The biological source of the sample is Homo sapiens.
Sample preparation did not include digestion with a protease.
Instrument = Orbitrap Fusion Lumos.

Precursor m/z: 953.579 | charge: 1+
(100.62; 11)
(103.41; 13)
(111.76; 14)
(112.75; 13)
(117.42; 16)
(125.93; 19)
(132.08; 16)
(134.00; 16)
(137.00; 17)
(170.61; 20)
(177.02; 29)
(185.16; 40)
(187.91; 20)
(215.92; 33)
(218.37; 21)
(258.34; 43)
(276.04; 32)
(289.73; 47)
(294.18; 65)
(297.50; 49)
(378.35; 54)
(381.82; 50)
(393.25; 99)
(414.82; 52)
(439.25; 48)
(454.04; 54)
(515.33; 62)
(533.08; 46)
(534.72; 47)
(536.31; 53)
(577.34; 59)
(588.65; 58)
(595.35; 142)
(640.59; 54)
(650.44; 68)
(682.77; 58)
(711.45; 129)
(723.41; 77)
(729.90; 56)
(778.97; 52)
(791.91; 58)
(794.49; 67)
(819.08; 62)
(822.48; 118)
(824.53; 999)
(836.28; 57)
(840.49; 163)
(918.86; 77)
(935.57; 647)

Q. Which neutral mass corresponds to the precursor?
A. In daltons, 952.572, from (m/z − 1.00728) × 1.

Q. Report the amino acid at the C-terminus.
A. L/I (leucine or isoleucine).

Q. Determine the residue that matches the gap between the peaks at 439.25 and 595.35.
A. Difference 156.10, in line with arginine (R) (residue mass 156.10).

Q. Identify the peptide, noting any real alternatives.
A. EPLVRQVL (prob. 0.95)

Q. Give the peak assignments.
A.
y4	515.33
y7	824.53
b4	439.25
b5	595.35
b6	723.41
b7	822.48
b5-H2O	577.34
a7	794.49
parent-H2O	935.57

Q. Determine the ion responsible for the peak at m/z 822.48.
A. Assignment for m/z 822.48: b7, i.e. the first 7 residues (EPLVRQV), charge 1+.

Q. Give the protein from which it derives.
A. Transcription elongation factor SPT6 (SUPT6H, Q7KZ85), residues 599 to 606.

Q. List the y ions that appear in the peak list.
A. y4 and y7.

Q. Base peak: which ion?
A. The identity of the m/z 824.53 peak is y7: the last 7 residues (PLVRQVL), charge 1+.